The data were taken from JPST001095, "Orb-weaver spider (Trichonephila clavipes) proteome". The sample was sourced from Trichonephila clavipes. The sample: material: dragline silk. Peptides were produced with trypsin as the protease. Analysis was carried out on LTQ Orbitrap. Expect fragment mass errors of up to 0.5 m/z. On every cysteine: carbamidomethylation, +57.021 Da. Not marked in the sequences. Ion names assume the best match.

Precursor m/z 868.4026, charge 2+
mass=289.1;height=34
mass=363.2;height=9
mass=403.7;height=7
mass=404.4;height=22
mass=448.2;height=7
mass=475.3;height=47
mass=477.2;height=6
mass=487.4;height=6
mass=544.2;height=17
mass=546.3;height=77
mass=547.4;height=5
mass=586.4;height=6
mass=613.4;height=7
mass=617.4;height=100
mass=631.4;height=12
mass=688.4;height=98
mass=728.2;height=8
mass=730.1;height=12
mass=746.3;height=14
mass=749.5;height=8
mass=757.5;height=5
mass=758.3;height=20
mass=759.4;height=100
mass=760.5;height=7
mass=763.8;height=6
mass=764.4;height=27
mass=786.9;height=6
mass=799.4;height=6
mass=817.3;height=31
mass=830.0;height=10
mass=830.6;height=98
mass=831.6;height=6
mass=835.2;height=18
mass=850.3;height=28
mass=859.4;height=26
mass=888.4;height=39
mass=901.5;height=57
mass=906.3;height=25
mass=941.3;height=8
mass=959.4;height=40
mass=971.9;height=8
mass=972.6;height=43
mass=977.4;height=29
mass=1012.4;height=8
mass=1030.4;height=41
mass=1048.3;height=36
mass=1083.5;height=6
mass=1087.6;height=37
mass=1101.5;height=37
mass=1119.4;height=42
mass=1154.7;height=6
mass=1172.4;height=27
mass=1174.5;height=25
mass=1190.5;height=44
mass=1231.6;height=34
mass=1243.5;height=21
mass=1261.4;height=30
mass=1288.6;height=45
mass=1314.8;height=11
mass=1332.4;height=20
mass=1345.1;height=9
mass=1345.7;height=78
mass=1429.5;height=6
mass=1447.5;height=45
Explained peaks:
- 289.1: y3
- 404.4: y4
- 475.3: y5
- 546.3: y6
- 617.4: y7
- 688.4: y8
- 759.4: y9
- 830.6: y10
- 901.5: y11
- 972.6: y12
- 1087.6: y13
- 1174.5: y14
- 1231.6: y15
- 1288.6: y16
- 1345.7: y17
- 730.1: y18 2+
- 758.3: y19 2+
- 786.9: y20 2+
- 448.2: b5
- 764.4: b9
- 906.3: b11
- 977.4: b12
- 1190.5: b15
- 749.5: y19-H2O 2+
- 631.4: b8-H2O
- 746.3: b9-H2O
- 817.3: b10-H2O
- 1101.5: b14-H2O
- 363.2: a4
- 477.2: a6
- 544.2: b7-H2O or y13 2+
- 859.4: p-H2O 2+
- 547.4: y6 isotope
- 760.5: y9 isotope
- 831.6: y10 isotope
Putative IDs:
* YGGLGGGSDAAAAAAAADGGR (50%)
* YGGIGGGSDAAAAAAAADGGR (50%)
I/L variants: identical fragment masses.